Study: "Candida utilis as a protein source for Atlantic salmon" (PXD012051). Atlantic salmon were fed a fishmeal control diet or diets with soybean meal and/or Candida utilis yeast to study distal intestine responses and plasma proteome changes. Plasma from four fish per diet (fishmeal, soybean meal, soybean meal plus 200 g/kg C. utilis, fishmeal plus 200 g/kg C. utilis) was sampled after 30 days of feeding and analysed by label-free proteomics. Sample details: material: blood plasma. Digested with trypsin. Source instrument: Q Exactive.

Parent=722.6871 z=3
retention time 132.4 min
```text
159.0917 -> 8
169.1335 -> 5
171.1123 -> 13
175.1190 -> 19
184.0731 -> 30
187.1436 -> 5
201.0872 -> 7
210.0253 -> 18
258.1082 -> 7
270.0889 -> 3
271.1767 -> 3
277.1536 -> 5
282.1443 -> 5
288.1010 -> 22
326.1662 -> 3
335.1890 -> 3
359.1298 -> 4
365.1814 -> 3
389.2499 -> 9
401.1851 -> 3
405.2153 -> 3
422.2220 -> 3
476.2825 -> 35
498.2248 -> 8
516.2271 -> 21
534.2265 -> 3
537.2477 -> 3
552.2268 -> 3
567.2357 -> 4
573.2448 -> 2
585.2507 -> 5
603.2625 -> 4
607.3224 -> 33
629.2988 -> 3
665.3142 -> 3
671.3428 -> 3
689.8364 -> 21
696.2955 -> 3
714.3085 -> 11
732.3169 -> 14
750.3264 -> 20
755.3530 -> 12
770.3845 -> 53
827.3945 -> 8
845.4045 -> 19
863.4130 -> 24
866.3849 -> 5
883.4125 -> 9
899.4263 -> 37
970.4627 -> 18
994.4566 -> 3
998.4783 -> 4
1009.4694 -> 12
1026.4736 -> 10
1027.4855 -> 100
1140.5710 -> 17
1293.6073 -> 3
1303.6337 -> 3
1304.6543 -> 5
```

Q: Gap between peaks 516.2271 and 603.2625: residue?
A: The spacing of 87.0354 matches serine (S), whose residue mass is 87.0320.

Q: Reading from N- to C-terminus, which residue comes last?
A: Arginine, written R.

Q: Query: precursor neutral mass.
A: Result 2165.039 Da; calc: (m/z − 1.00728) × 3.

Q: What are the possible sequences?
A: PTTTDSFLYLGAEYMSTIR
Conf.: very high, 99%
Could also be: none

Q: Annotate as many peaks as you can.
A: 175.1190 y1 +R, 389.2499 y3 +TI, 476.2825 y4 +S, 607.3224 y5 +M, 770.3845 y6 +Y, 899.4263 y7 +E, 970.4627 y8 +A, 1027.4855 y9 +G, 1140.5710 y10 +L, 1303.6337 y11 +Y, 516.2271 b5, 603.2625 b6 +S, 750.3264 b7 +F, 863.4130 b8 +L, 1026.4736 b9 +Y, 271.1767 y2-NH3, 1009.4694 y9-H2O, 282.1443 b3-H2O, 585.2507 b6-H2O, 732.3169 b7-H2O, 845.4045 b8-H2O, 171.1123 a2, 998.4783 a9, 201.0872 internal AE, 258.1082 internal GAE, 277.1536 internal LY, 405.2153 internal YLGA

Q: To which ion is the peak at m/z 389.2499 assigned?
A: At m/z 389.2499 the ion is y3, which denotes the last 3 residues (TIR), charge 1+.

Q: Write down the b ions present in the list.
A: b5, b6, b7, b8 and b9.

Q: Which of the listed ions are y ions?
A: y1, y3, y4, y5, y6, y7, y8, y9, y10 and y11.

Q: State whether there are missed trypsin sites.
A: None.